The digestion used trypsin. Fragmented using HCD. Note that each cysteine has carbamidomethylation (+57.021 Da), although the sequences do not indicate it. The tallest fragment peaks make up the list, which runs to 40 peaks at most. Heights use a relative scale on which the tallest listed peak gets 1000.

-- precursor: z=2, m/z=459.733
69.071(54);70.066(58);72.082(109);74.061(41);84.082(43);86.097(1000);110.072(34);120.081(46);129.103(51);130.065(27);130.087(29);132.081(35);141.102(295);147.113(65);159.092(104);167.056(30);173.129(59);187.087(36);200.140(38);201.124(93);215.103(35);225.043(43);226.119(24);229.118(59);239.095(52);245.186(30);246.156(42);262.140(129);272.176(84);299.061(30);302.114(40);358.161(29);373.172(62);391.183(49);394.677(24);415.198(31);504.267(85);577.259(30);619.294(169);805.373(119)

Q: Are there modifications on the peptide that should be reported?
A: No, none to report.

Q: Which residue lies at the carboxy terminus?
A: Residue: lysine (K).

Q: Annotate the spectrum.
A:
  147.113 y1
  262.140 y2
  391.183 y3
  504.267 y4
  619.294 y5
  805.373 y6
  415.198 b3
  129.103 y1-H2O
  130.087 y1-NH3
  373.172 y3-H2O
  394.677 y6-NH3++
  272.176 a2
  201.124 int DL-CO
  229.118 int DL
  302.114 int WD
  358.161 int DLE
  84.082 K-NH3 immonium
  86.097 L/I immonium
  159.092 W immonium

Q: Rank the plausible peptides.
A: {"IWDLEDK": 0.90, "LWDLEDK": 0.05}
The I/L forms fit the peaks equally well.

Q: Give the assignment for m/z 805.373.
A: Identity of m/z 805.373: y6 - the last 6 residues (WDLEDK), charge 1+.

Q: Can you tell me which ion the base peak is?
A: That peak, m/z 86.097, is L/I immonium: the immonium ion of leucine or isoleucine.

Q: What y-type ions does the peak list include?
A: y1, y2, y3, y4, y5 and y6.

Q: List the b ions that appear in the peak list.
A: b3.